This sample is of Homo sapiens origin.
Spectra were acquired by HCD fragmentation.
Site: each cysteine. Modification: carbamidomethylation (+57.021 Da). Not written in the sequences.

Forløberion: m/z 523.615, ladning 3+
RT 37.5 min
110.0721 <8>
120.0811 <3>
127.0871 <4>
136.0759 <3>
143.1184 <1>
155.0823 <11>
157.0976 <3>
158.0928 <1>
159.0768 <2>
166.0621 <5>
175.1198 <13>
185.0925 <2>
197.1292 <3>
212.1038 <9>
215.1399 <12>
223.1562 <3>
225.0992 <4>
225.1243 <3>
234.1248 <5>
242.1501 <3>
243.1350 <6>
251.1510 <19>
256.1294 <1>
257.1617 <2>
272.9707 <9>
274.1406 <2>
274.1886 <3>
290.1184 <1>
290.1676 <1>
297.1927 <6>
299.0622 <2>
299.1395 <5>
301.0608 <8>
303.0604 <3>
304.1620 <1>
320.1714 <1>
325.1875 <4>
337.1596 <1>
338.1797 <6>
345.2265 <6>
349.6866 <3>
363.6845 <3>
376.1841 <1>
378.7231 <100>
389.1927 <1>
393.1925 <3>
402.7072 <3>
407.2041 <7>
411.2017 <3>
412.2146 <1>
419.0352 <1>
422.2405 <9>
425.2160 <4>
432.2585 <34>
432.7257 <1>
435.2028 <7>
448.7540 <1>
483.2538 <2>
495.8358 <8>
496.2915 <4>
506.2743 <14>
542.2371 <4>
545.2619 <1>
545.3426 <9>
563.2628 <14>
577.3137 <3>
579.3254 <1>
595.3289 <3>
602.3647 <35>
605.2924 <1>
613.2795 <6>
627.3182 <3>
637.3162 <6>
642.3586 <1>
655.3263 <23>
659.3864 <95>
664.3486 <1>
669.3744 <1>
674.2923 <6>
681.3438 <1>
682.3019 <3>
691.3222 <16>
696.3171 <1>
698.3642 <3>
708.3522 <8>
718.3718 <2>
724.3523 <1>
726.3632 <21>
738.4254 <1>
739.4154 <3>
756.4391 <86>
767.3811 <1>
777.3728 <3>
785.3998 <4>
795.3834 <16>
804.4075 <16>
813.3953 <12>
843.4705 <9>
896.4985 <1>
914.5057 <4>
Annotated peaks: [(110.0721, "immonium H"), (127.0871, "PG-CO internal"), (155.0823, "PG internal"), (157.0976, "SP-CO internal"), (158.0928, "y1-NH3"), (159.0768, "AS internal"), (175.1198, "y1"), (185.0925, "SP internal"), (212.1038, "PGG internal"), (223.1562, "a2"), (225.0992, "HS internal"), (251.1510, "b2"), (256.1294, "ASP internal"), (257.1617, "y2-NH3"), (274.1406, "SSV internal"), (274.1886, "y2"), (290.1184, "MAS internal"), (320.1714, "b3-H2O"), (325.1875, "PGGL internal"), (338.1797, "b3"), (345.2265, "y3"), (363.6845, "b7²⁺"), (378.7231, "y8²⁺"), (407.2041, "b8²⁺"), (411.2017, "HSSV internal"), (422.2405, "y9²⁺"), (425.2160, "b4"), (432.2585, "y4"), (448.7540, "y10-H2O²⁺"), (506.2743, "b5-H2O"), (545.3426, "y5"), (602.3647, "y6"), (637.3162, "b6-H2O"), (642.3586, "y7-NH3"), (655.3263, "b6"), (659.3864, "y7"), (698.3642, "a7"), (708.3522, "b7-H2O"), (726.3632, "b7"), (738.4254, "y8-H2O"), (739.4154, "y8-NH3"), (756.4391, "y8"), (785.3998, "a8"), (795.3834, "b8-H2O"), (813.3953, "b8"), (843.4705, "y9"), (896.4985, "y10-H2O"), (914.5057, "y10")]
Candidate peptides:
#1 IHSSVMASPGGLSAVR: high
Modified residues: none
Elemental formula: C66H113N21O21S
Source protein: Anillin (ANLN, Q9NQW6)
Protein positions: 920-935
Species: Homo sapiens
Measured neutral mass: 1567.823 Da
Stretches of unproven order: I1-H2, V5-M6